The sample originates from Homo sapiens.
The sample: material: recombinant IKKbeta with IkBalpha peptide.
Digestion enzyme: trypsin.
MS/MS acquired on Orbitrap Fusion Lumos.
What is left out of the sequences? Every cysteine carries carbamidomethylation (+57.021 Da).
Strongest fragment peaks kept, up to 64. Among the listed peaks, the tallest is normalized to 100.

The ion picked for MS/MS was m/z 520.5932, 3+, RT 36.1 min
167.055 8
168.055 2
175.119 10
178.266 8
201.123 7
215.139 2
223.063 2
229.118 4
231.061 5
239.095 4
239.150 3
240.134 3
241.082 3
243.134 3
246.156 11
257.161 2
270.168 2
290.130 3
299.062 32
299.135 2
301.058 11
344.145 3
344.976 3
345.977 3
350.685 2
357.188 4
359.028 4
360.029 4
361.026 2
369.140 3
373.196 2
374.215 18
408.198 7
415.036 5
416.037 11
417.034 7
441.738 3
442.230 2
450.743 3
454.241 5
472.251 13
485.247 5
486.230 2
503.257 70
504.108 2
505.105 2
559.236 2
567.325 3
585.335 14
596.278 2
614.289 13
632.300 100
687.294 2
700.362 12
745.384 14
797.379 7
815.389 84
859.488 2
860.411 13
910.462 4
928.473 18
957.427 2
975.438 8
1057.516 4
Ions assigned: 175.12 y1 +R, 246.16 y2 +A, 374.22 y3 +Q, 503.26 y4 +E, 632.30 y5 +E, 745.38 y6 +L, 373.20 y6 2+, 860.41 y7 +D, 975.44 y8 +D, 257.16 b2 +KQ, 472.25 b5 +GGT, 585.34 b6 +L, 700.36 b7 +D, 350.69 b7 2+, 815.39 b8 +D, 408.20 b8 2+, 928.47 b9 +L, 1057.52 b10 +E, 357.19 y3-NH3, 485.25 y4-H2O, 486.23 y4-NH3, 614.29 y5-H2O, 957.43 y8-H2O, 239.15 b2-H2O, 240.13 b2-NH3, 454.24 b5-H2O, 567.33 b6-H2O, 797.38 b8-H2O, 910.46 b9-H2O, 201.12 LD-CO internal, 215.14 TL internal, 229.12 LD internal, 231.06 DD internal, 243.13 LE internal, 344.15 LDD internal
Peptide candidates:
1. KQGGTLDDLEEQAR: secure, 99%
PTMs: none; Share of listed intensity explained: 78%; Bonds covered: 10 of 13; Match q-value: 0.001; Source protein: Inhibitor of nuclear factor kappa-B kinase subunit beta (IKBKB, O14920); Residues: 555-568; Species: Homo sapiens; Precursor neutral mass: 1558.758 Da; Residues whose order the peaks leave open: K1-Q2, G3-T5